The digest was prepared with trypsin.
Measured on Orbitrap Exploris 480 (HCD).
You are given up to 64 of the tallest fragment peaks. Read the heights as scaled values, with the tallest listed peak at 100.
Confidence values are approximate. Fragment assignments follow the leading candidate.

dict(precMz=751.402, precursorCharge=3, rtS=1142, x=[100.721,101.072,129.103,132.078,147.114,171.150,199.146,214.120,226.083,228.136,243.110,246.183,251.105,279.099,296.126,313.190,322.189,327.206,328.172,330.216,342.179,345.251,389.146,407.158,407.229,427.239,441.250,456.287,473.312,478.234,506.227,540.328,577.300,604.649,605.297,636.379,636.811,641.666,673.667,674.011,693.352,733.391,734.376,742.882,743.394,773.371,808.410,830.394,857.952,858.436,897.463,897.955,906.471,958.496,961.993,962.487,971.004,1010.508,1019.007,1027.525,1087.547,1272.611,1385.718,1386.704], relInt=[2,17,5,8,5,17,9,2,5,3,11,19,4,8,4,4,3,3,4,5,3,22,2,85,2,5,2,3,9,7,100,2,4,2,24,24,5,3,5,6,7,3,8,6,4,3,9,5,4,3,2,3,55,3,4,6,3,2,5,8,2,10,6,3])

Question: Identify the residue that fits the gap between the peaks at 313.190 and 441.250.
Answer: The gap equals 128.060 and corresponds to glutamine (Q), which has a residue mass of 128.059.

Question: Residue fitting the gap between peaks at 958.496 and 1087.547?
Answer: Observed 129.051, residue mass 129.043, matched to glutamate (E).

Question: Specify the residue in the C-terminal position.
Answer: R = arginine.

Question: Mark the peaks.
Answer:
101.072	imm. Q
171.150	a2
199.146	b2
313.190	b3
322.189	y2
328.172	int. PVM
342.179	int. VNQ
427.239	int. PVMV
441.250	b4
540.328	int. PVMVI
636.811	y11^2
693.352	y12^2
734.376	y13-17^2
742.882	y13^2
773.371	y6
808.410	y14^2
830.394	y7
857.952	y15^2
897.463	y16-18^2
897.955	y16-17^2
906.471	y16^2
958.496	y8
961.993	y17-17^2
962.487	y17-17^2 iso1
1019.007	y18-17^2
1027.525	y18^2
1087.547	y9
1272.611	y11
1385.718	y12

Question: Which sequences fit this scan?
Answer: VVNQPVMVIGQEKGHGQEFR
Confidence: fairly high
Lower-ranked matches: none close

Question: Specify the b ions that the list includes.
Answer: b2, b3 and b4.

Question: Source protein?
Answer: Acetyl-coenzyme A carboxylase carboxyl transferase subunits beta/alpha (C3Y92_14705, A0A4P6HMF1, Solidesulfovibrio carbinolicus), residues 131 to 150.

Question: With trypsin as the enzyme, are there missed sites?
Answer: The sequence shows 1: after K13.

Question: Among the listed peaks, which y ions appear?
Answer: y2, y6, y7, y8, y9, y11, y12, y13, y14, y15, y16 and y18.